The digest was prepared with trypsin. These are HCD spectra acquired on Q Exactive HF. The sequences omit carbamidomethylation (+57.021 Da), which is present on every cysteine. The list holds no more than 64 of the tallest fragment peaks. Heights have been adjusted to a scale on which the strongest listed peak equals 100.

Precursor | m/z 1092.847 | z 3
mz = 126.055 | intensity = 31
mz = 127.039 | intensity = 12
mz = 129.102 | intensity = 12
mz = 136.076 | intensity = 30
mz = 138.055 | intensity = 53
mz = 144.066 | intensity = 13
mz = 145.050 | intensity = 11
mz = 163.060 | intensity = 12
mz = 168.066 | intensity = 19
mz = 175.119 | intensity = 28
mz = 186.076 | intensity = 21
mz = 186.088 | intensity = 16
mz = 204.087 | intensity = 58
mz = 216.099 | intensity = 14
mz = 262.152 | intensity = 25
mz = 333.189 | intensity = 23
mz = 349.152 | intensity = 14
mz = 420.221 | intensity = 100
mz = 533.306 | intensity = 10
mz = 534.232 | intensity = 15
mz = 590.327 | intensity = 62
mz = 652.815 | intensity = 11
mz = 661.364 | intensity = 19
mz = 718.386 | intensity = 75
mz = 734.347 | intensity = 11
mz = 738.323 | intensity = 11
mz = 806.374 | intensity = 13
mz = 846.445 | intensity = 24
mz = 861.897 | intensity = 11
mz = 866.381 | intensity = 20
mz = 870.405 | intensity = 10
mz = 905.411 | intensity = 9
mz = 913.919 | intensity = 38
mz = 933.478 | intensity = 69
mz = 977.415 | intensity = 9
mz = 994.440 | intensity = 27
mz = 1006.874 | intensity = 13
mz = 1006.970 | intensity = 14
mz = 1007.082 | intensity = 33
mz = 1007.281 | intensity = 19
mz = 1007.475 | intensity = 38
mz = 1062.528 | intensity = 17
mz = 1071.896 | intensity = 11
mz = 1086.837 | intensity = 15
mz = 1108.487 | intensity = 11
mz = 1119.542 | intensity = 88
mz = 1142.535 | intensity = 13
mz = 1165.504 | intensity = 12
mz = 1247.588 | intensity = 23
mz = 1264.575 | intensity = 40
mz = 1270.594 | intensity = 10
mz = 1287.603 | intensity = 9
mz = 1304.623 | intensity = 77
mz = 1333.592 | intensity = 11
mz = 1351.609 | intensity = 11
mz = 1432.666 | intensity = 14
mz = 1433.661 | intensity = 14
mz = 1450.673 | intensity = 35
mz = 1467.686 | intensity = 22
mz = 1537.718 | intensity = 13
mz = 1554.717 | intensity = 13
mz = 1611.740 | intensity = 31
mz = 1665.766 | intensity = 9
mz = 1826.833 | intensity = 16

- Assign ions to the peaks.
  175.119 y1, 262.152 y2, 333.189 y3, 420.221 y4, 533.306 y5, 590.327 y6, 661.364 y7, 718.386 y8, 846.445 y9, 933.478 y10, 1062.528 y11, 1119.542 y12, 1304.623 y14, 652.815 y14 2+, 1467.686 y15, 734.347 y15 2+, 1554.717 y16, 1611.740 y17, 806.374 y17 2+, 870.405 y18 2+, 1826.833 y19, 913.919 y19 2+, 1006.970 y21 2+, 349.152 b3, 534.232 b5, 738.323 b7, 866.381 b8, 994.440 b9, 1108.487 b11, 1165.504 b12, 1264.575 b13, 1351.609 b14, 1450.673 b15, 1537.718 b16, 1665.766 b17, 1287.603 y14-NH3, 861.897 y18-NH3 2+, 905.411 y19-NH3 2+, 977.415 b9-NH3, 1333.592 b14-H2O, 1432.666 b15-H2O, 1433.661 b15-NH3, 1086.837 parent-H2O 3+, 186.088 GQ internal, 216.099 SQ internal, 136.076 imm(Y)

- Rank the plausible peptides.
  YGQGQGFQQGGGVSVSQGSYGQGESQGAGISASR, probability 99%

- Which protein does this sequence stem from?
  Peptidase S1 domain-containing protein (A0A8R2AL68), residues 1022 to 1055 (shared; other genes: 1).

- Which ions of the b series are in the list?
  b3, b5, b7, b8, b9, b11, b12, b13, b14, b15, b16 and b17.

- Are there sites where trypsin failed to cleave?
  No, none.

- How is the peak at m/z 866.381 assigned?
  The ion b8 gives the peak at m/z 866.381; it corresponds to the first 8 residues (YGQGQGFQ), charge 1+.